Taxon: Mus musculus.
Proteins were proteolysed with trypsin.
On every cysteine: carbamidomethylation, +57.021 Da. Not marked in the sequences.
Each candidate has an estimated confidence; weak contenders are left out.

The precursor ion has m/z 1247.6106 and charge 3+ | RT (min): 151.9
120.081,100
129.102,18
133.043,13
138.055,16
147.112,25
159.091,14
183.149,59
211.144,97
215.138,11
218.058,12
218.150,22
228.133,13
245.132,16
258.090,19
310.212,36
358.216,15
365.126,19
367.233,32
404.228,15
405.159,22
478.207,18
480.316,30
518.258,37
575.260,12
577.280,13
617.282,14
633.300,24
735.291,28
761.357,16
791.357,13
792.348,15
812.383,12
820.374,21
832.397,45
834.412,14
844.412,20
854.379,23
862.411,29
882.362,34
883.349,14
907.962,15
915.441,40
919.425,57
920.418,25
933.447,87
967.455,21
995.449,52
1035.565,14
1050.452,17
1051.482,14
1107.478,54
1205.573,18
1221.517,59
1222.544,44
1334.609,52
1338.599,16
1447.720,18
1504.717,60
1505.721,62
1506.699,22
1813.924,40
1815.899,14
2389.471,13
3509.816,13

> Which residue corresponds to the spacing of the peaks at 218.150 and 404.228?
The spacing comes out at 186.078. That corresponds to tryptophan (W), residue mass 186.079.

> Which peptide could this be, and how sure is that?
MLLDQGGFAPCFLGCFLPLVGILNGMSAQDNWAK
P(correct): 0.99

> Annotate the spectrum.
120.081 (Imm-F), 211.144 (int. LP), 933.447 (b9+), 1505.721 (y14+ isotope), 1504.717 (y14+), 183.149 (int. LP-CO), 1221.517 (y11+), 919.425 (y8+), 1107.478 (y10+), 1334.609 (y12+), 832.397 (y7+), 1813.924 (y17+), 915.441 (b9-H2O+), 310.212 (int. PLV), 367.233 (int. PLVG), 480.316 (int. PLVGI), 862.411 (b8+), 735.291 (int. PCFLGC), 147.112 (y1+), 633.300 (y5+), 218.150 (y2+), 405.159 (int. PCF), 365.126 (int. GCF), 258.090 (int. PC), 129.102 (y1-H2O+), 761.357 (y6+), 245.132 (b2+), 404.228 (y3+), 358.216 (b3+), 834.412 (a8+), 159.091 (Imm-W), 133.043 (Imm-C(cam)), 228.133 (int. LN), 575.260 (int. PCFLG), 218.058 (int. GC)

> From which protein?
Mitochondrial inner membrane protein Mpv17 (Mpv17, P19258), residues 89 to 122.

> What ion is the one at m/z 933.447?
The annotation at m/z 933.447 is b9+, which stands for the first 9 residues (MLLDQGGFA), charge 1+.

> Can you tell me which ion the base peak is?
m/z 120.081, ion Imm-F, the immonium ion of phenylalanine.

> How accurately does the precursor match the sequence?
By calculation the m/z is 1247.6081, which means an error of +2.0 ppm.